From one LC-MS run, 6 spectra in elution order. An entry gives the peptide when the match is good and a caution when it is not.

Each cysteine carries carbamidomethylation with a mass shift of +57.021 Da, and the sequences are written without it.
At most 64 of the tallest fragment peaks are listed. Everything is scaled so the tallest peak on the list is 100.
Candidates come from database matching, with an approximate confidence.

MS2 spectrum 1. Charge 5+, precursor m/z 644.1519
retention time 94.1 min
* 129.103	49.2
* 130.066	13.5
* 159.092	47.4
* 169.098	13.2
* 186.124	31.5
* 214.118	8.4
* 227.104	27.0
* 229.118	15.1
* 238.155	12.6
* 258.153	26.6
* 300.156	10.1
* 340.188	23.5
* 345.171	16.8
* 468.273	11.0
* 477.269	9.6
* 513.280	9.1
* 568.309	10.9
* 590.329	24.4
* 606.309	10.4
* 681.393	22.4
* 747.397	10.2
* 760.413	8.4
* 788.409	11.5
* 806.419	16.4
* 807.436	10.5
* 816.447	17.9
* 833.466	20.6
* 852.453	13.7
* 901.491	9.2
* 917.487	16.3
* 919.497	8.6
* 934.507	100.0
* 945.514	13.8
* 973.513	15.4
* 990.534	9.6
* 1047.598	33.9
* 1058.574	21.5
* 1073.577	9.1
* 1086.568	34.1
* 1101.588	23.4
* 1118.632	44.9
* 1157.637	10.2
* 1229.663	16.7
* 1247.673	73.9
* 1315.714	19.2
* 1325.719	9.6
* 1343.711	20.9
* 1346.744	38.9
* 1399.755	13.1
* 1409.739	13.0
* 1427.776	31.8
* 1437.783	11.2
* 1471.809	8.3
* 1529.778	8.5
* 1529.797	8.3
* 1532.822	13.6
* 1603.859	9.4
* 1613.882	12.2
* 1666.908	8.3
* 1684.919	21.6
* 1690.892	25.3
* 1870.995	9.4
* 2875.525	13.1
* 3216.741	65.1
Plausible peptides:
1. NVKPELLENRPHVSAWVEAITSRPAFQK [near certain]
PTMs: none; Intensity explained: 66%; Precursor neutral mass: 3215.723 Da
Explained peaks:
* 129.103	49.2 (y1-H2O+)
* 130.066	13.5 (none)
* 159.092	47.4 (Imm-W)
* 169.098	13.2 (int PA)
* 186.124	31.5 (a2+)
* 214.118	8.4 (b2+)
* 227.104	27.0 (int PE)
* 229.118	15.1 (int VE)
* 238.155	12.6 (none)
* 258.153	26.6 (none)
* 300.156	10.1 (int VEA)
* 340.188	23.5 (int PEL)
* 345.171	16.8 (none)
* 468.273	11.0 (none)
* 477.269	9.6 (none)
* 513.280	9.1 (int LENR)
* 568.309	10.9 (b5+)
* 590.329	24.4 (y5+)
* 606.309	10.4 (none)
* 681.393	22.4 (b6+)
* 747.397	10.2 (none)
* 760.413	8.4 (none)
* 788.409	11.5 (none)
* 806.419	16.4 (none)
* 807.436	10.5 (b14++)
* 816.447	17.9 (none)
* 833.466	20.6 (y7+)
* 852.453	13.7 (none)
* 901.491	9.2 (none)
* 917.487	16.3 (y8-NH3+)
* 919.497	8.6 (none)
* 934.507	100.0 (y8+)
* 945.514	13.8 (none)
* 973.513	15.4 (none)
* 990.534	9.6 (none)
* 1047.598	33.9 (y9+)
* 1058.574	21.5 (none)
* 1073.577	9.1 (none)
* 1086.568	34.1 (none)
* 1101.588	23.4 (none)
* 1118.632	44.9 (y10+)
* 1157.637	10.2 (none)
* 1229.663	16.7 (y11-H2O+)
* 1247.673	73.9 (y11+)
* 1315.714	19.2 (none)
* 1325.719	9.6 (none)
* 1343.711	20.9 (none)
* 1346.744	38.9 (y12+)
* 1399.755	13.1 (none)
* 1409.739	13.0 (none)
* 1427.776	31.8 (b12+)
* 1437.783	11.2 (none)
* 1471.809	8.3 (none)
* 1529.778	8.5 (none)
* 1529.797	8.3 (none)
* 1532.822	13.6 (y13+)
* 1603.859	9.4 (y14+)
* 1613.882	12.2 (b14+)
* 1666.908	8.3 (b15-H2O+)
* 1684.919	21.6 (b15+)
* 1690.892	25.3 (y15+)
* 1870.995	9.4 (b16+)
* 2875.525	13.1 (y25+)
* 3216.741	65.1 (p+)

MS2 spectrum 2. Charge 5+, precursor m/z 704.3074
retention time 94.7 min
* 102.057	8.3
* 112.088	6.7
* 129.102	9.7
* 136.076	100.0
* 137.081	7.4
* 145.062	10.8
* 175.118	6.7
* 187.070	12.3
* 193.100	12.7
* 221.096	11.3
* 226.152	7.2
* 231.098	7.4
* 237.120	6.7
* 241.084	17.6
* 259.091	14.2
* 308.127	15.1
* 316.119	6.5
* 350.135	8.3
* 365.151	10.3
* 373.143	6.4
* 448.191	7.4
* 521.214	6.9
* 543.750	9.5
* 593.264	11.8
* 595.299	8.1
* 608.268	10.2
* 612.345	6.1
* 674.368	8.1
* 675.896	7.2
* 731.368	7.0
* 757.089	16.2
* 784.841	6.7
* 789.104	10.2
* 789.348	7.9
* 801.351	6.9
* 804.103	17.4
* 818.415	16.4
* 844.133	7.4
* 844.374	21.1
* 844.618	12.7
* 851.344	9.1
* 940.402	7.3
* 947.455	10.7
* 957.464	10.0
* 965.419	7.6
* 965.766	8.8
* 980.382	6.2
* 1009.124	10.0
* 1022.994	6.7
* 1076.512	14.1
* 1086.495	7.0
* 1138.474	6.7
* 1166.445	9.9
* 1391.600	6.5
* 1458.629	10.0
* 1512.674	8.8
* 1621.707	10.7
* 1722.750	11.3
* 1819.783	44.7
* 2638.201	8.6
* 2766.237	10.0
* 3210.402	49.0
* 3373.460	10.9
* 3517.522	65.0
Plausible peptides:
1. SGYGEEEESGYREPKPTYNEEESEESGHRR [very likely]
PTMs: none; Intensity explained: 55%; Precursor neutral mass: 3516.501 Da
Explained peaks:
* 102.057	8.3 (Imm-E)
* 112.088	6.7 (Imm-R-NH3)
* 129.102	9.7 (none)
* 136.076	100.0 (Imm-Y)
* 137.081	7.4 (none)
* 145.062	10.8 (b2+)
* 175.118	6.7 (y1+)
* 187.070	12.3 (none)
* 193.100	12.7 (none)
* 221.096	11.3 (none)
* 226.152	7.2 (none)
* 231.098	7.4 (none)
* 237.120	6.7 (none)
* 241.084	17.6 (none)
* 259.091	14.2 (none)
* 308.127	15.1 (b3+)
* 316.119	6.5 (none)
* 350.135	8.3 (int YGE)
* 365.151	10.3 (b4+)
* 373.143	6.4 (none)
* 448.191	7.4 (none)
* 521.214	6.9 (none)
* 543.750	9.5 (y9++)
* 593.264	11.8 (none)
* 595.299	8.1 (y5-NH3+)
* 608.268	10.2 (y10++)
* 612.345	6.1 (y5+)
* 674.368	8.1 (none)
* 675.896	7.2 (none)
* 731.368	7.0 (none)
* 757.089	16.2 (none)
* 784.841	6.7 (none)
* 789.104	10.2 (none)
* 789.348	7.9 (none)
* 801.351	6.9 (none)
* 804.103	17.4 (none)
* 818.415	16.4 (none)
* 844.133	7.4 (none)
* 844.374	21.1 (none)
* 844.618	12.7 (none)
* 851.344	9.1 (none)
* 940.402	7.3 (b17-NH3++)
* 947.455	10.7 (none)
* 957.464	10.0 (y8+)
* 965.419	7.6 (none)
* 965.766	8.8 (y24+++)
* 980.382	6.2 (none)
* 1009.124	10.0 (none)
* 1022.994	6.7 (y17++)
* 1076.512	14.1 (none)
* 1086.495	7.0 (y9+)
* 1138.474	6.7 (none)
* 1166.445	9.9 (none)
* 1391.600	6.5 (none)
* 1458.629	10.0 (y12+)
* 1512.674	8.8 (y25++)
* 1621.707	10.7 (y13+)
* 1722.750	11.3 (y14+)
* 1819.783	44.7 (y15+)
* 2638.201	8.6 (none)
* 2766.237	10.0 (y23+)
* 3210.402	49.0 (y27+)
* 3373.460	10.9 (y28+)
* 3517.522	65.0 (p+)

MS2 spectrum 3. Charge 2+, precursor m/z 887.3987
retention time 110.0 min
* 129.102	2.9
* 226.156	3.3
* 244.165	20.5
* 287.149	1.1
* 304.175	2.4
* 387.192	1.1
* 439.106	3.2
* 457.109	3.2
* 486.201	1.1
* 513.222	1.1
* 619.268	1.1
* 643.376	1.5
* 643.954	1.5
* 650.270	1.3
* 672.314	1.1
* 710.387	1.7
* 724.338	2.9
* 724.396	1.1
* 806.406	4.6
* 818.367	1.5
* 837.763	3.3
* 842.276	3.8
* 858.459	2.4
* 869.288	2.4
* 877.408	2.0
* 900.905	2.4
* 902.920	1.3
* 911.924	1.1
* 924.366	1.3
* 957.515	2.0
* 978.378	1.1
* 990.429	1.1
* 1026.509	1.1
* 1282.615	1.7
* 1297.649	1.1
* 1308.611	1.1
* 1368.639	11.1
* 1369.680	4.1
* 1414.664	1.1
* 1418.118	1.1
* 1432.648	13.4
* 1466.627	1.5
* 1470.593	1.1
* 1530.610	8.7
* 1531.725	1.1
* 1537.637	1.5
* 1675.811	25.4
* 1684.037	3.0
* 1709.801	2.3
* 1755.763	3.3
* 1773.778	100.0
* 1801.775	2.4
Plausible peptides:
1. FRPLESQVS[Phospho]M[Oxidation]GSDPK [likely]
2. FRPLESQVSM[Oxidation]GS[Phospho]DPK [long shot]
Precursor neutral mass: 1772.783 Da
Explained peaks for the leading candidate:
* 129.102	2.9 (y1-H2O+)
* 226.156	3.3 (none)
* 244.165	20.5 (y2+)
* 287.149	1.1 (b2-NH3+)
* 304.175	2.4 (b2+)
* 387.192	1.1 (none)
* 439.106	3.2 (none)
* 457.109	3.2 (none)
* 486.201	1.1 (none)
* 513.222	1.1 (none)
* 619.268	1.1 (none)
* 643.376	1.5 (none)
* 643.954	1.5 (none)
* 650.270	1.3 (y6+)
* 672.314	1.1 (none)
* 710.387	1.7 (none)
* 724.338	2.9 (none)
* 724.396	1.1 (none)
* 806.406	4.6 (none)
* 818.367	1.5 (y8-H3PO4+)
* 837.763	3.3 (none)
* 842.276	3.8 (none)
* 858.459	2.4 (b7+)
* 869.288	2.4 (none)
* 877.408	2.0 (none)
* 900.905	2.4 (none)
* 902.920	1.3 (none)
* 911.924	1.1 (none)
* 924.366	1.3 (none)
* 957.515	2.0 (b8+)
* 978.378	1.1 (none)
* 990.429	1.1 (none)
* 1026.509	1.1 (none)
* 1282.615	1.7 (none)
* 1297.649	1.1 (none)
* 1308.611	1.1 (none)
* 1368.639	11.1 (none)
* 1369.680	4.1 (none)
* 1414.664	1.1 (none)
* 1418.118	1.1 (none)
* 1432.648	13.4 (b13-H3PO4+)
* 1466.627	1.5 (b13-CH4SO+)
* 1470.593	1.1 (y13+)
* 1530.610	8.7 (b13+)
* 1531.725	1.1 (none)
* 1537.637	1.5 (none)
* 1675.811	25.4 (none)
* 1684.037	3.0 (none)
* 1709.801	2.3 (none)
* 1755.763	3.3 (none)
* 1773.778	100.0 (p+)
* 1801.775	2.4 (none)

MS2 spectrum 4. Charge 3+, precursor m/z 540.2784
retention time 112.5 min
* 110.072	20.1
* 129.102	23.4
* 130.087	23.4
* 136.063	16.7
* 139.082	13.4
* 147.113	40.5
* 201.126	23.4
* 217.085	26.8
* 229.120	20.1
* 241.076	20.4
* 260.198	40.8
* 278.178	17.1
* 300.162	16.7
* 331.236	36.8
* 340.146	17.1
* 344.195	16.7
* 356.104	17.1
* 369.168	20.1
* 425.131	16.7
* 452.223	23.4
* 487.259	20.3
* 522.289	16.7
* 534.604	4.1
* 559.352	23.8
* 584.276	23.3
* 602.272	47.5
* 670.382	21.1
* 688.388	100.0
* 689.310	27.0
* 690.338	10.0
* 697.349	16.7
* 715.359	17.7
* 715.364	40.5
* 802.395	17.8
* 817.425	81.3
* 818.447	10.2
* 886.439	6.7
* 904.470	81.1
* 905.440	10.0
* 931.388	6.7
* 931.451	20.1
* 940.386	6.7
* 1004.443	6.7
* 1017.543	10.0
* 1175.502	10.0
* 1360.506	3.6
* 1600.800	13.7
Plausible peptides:
1. KKDDDLSEEDLALK [near certain]
PTMs: none; Intensity explained: 64%; Precursor neutral mass: 1617.813 Da
Explained peaks:
* 110.072	20.1 (none)
* 129.102	23.4 (b2++)
* 130.087	23.4 (y1-NH3+)
* 136.063	16.7 (none)
* 139.082	13.4 (none)
* 147.113	40.5 (y1+)
* 201.126	23.4 (none)
* 217.085	26.8 (none)
* 229.120	20.1 (int DL)
* 241.076	20.4 (none)
* 260.198	40.8 (y2+)
* 278.178	17.1 (none)
* 300.162	16.7 (none)
* 331.236	36.8 (y3+)
* 340.146	17.1 (none)
* 344.195	16.7 (none)
* 356.104	17.1 (none)
* 369.168	20.1 (none)
* 425.131	16.7 (none)
* 452.223	23.4 (none)
* 487.259	20.3 (b4+)
* 522.289	16.7 (none)
* 534.604	4.1 (p-NH3+++)
* 559.352	23.8 (y5+)
* 584.276	23.3 (b5-H2O+)
* 602.272	47.5 (b5+)
* 670.382	21.1 (y6-H2O+)
* 688.388	100.0 (y6+)
* 689.310	27.0 (none)
* 690.338	10.0 (none)
* 697.349	16.7 (b6-H2O+)
* 715.359	17.7 (none)
* 715.364	40.5 (b6+)
* 802.395	17.8 (b7+)
* 817.425	81.3 (y7+)
* 818.447	10.2 (none)
* 886.439	6.7 (y8-H2O+)
* 904.470	81.1 (y8+)
* 905.440	10.0 (none)
* 931.388	6.7 (none)
* 931.451	20.1 (b8+)
* 940.386	6.7 (none)
* 1004.443	6.7 (none)
* 1017.543	10.0 (y9+)
* 1175.502	10.0 (b10+)
* 1360.506	3.6 (none)
* 1600.800	13.7 (none)

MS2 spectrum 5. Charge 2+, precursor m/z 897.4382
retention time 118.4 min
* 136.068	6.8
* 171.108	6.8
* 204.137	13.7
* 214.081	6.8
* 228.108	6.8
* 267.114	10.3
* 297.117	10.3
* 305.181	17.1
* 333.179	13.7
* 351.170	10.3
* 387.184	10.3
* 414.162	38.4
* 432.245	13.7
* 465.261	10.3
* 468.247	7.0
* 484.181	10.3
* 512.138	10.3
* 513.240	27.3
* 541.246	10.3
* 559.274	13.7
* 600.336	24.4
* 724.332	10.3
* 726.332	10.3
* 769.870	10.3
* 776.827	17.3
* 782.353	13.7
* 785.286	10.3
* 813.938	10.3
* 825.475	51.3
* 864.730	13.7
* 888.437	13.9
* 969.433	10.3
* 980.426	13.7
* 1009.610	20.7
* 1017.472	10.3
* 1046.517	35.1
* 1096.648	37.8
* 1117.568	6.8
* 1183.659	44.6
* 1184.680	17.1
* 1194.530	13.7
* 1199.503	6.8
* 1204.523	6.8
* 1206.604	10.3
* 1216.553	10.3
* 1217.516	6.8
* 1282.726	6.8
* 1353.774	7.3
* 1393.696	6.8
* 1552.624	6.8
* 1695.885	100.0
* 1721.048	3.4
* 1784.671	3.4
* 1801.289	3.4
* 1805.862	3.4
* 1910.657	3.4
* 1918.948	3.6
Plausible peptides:
1. S[Phospho]GSEAVSSLAPKPAVEGK [near certain]
PTMs: phosphorylation on S1; Intensity explained: 45%; Precursor neutral mass: 1792.862 Da
Explained peaks:
* 136.068	6.8 (none)
* 171.108	6.8 (none)
* 204.137	13.7 (y2+)
* 214.081	6.8 (b3-H3PO4+)
* 228.108	6.8 (none)
* 267.114	10.3 (none)
* 297.117	10.3 (none)
* 305.181	17.1 (none)
* 333.179	13.7 (y3+)
* 351.170	10.3 (none)
* 387.184	10.3 (int SEAV)
* 414.162	38.4 (b5-H3PO4+)
* 432.245	13.7 (y4+)
* 465.261	10.3 (none)
* 468.247	7.0 (none)
* 484.181	10.3 (none)
* 512.138	10.3 (b5+)
* 513.240	27.3 (b6-H3PO4+)
* 541.246	10.3 (none)
* 559.274	13.7 (none)
* 600.336	24.4 (y6+)
* 724.332	10.3 (none)
* 726.332	10.3 (none)
* 769.870	10.3 (none)
* 776.827	17.3 (none)
* 782.353	13.7 (none)
* 785.286	10.3 (b8+)
* 813.938	10.3 (y17++)
* 825.475	51.3 (y8+)
* 864.730	13.7 (none)
* 888.437	13.9 (p-H2O++)
* 969.433	10.3 (none)
* 980.426	13.7 (none)
* 1009.610	20.7 (y10+)
* 1017.472	10.3 (none)
* 1046.517	35.1 (none)
* 1096.648	37.8 (y11+)
* 1117.568	6.8 (none)
* 1183.659	44.6 (y12+)
* 1184.680	17.1 (none)
* 1194.530	13.7 (b12+)
* 1199.503	6.8 (none)
* 1204.523	6.8 (none)
* 1206.604	10.3 (none)
* 1216.553	10.3 (none)
* 1217.516	6.8 (none)
* 1282.726	6.8 (y13+)
* 1353.774	7.3 (y14+)
* 1393.696	6.8 (none)
* 1552.624	6.8 (none)
* 1695.885	100.0 (none)
* 1721.048	3.4 (none)
* 1784.671	3.4 (none)
* 1801.289	3.4 (none)
* 1805.862	3.4 (none)
* 1910.657	3.4 (none)
* 1918.948	3.6 (none)

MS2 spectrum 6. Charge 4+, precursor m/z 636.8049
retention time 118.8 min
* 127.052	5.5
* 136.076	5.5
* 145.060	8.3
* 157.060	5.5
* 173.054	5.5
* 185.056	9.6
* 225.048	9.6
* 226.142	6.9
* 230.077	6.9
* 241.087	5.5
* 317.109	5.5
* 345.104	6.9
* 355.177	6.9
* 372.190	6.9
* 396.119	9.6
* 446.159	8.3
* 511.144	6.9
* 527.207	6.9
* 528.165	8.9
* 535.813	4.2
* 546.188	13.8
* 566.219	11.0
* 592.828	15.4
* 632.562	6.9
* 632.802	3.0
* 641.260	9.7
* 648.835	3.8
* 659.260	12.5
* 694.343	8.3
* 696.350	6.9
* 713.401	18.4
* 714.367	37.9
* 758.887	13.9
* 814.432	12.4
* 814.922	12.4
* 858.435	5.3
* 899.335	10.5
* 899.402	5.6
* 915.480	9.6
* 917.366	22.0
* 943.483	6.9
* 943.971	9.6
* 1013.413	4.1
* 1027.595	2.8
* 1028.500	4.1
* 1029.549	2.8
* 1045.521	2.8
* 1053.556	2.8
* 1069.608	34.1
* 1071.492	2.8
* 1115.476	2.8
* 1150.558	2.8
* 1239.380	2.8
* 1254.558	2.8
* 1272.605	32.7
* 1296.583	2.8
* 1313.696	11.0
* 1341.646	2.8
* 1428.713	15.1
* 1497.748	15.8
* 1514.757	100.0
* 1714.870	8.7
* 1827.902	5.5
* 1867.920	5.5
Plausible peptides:
1. DGGDSNLGNSLSNEDLSRPSERPK [near certain]
PTMs: none; Intensity explained: 64%; Precursor neutral mass: 2543.190 Da
Explained peaks:
* 127.052	5.5 (none)
* 136.076	5.5 (none)
* 145.060	8.3 (a2+)
* 157.060	5.5 (none)
* 173.054	5.5 (b2+)
* 185.056	9.6 (none)
* 225.048	9.6 (none)
* 226.142	6.9 (none)
* 230.077	6.9 (b3+)
* 241.087	5.5 (none)
* 317.109	5.5 (a4+)
* 345.104	6.9 (b4+)
* 355.177	6.9 (none)
* 372.190	6.9 (int SNLG)
* 396.119	9.6 (none)
* 446.159	8.3 (none)
* 511.144	6.9 (none)
* 527.207	6.9 (none)
* 528.165	8.9 (b6-H2O+)
* 535.813	4.2 (none)
* 546.188	13.8 (b6+)
* 566.219	11.0 (none)
* 592.828	15.4 (y10++)
* 632.562	6.9 (none)
* 632.802	3.0 (none)
* 641.260	9.7 (b7-H2O+)
* 648.835	3.8 (y11-NH3++)
* 659.260	12.5 (b7+)
* 694.343	8.3 (none)
* 696.350	6.9 (none)
* 713.401	18.4 (y6+)
* 714.367	37.9 (y12++)
* 758.887	13.9 (none)
* 814.432	12.4 (y14++)
* 814.922	12.4 (none)
* 858.435	5.3 (none)
* 899.335	10.5 (b10-H2O+)
* 899.402	5.6 (none)
* 915.480	9.6 (none)
* 917.366	22.0 (b10+)
* 943.483	6.9 (y17++)
* 943.971	9.6 (none)
* 1013.413	4.1 (b11-NH3+)
* 1027.595	2.8 (none)
* 1028.500	4.1 (none)
* 1029.549	2.8 (none)
* 1045.521	2.8 (none)
* 1053.556	2.8 (none)
* 1069.608	34.1 (y9+)
* 1071.492	2.8 (none)
* 1115.476	2.8 (none)
* 1150.558	2.8 (none)
* 1239.380	2.8 (none)
* 1254.558	2.8 (none)
* 1272.605	32.7 (p++)
* 1296.583	2.8 (none)
* 1313.696	11.0 (y11+)
* 1341.646	2.8 (none)
* 1428.713	15.1 (none)
* 1497.748	15.8 (y13-NH3+)
* 1514.757	100.0 (y13+)
* 1714.870	8.7 (y15+)
* 1827.902	5.5 (none)
* 1867.920	5.5 (y17-H2O+)

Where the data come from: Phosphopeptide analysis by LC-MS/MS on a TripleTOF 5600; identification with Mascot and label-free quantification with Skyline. enzyme=trypsin. The peptides were measured on TripleTOF 5600.